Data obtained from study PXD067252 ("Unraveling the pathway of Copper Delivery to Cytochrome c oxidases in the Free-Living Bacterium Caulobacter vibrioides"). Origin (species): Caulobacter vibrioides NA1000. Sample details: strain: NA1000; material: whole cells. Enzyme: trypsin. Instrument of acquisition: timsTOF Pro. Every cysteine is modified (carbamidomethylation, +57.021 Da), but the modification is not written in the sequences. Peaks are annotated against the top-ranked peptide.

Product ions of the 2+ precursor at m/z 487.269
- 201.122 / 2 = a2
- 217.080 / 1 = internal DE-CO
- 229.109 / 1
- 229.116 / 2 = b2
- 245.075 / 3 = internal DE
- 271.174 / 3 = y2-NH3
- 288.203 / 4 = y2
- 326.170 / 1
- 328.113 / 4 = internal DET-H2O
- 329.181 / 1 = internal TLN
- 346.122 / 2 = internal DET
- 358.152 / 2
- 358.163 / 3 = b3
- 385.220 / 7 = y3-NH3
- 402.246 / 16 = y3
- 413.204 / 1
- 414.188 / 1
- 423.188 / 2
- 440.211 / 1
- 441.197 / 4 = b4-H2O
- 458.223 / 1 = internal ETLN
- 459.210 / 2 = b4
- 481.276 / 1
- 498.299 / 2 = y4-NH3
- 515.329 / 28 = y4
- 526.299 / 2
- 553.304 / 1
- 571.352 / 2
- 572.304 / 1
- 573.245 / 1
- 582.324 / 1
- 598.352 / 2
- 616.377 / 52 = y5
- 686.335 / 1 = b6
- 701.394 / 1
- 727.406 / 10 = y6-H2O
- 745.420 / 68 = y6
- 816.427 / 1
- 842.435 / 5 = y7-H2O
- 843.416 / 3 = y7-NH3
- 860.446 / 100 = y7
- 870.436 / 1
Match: IDETLNLR (prob. 99%)
Explained intensity: 93%; Bonds covered: 6 of 7; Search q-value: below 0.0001; Organism: Caulobacter vibrioides; Observed mass: 972.523 Da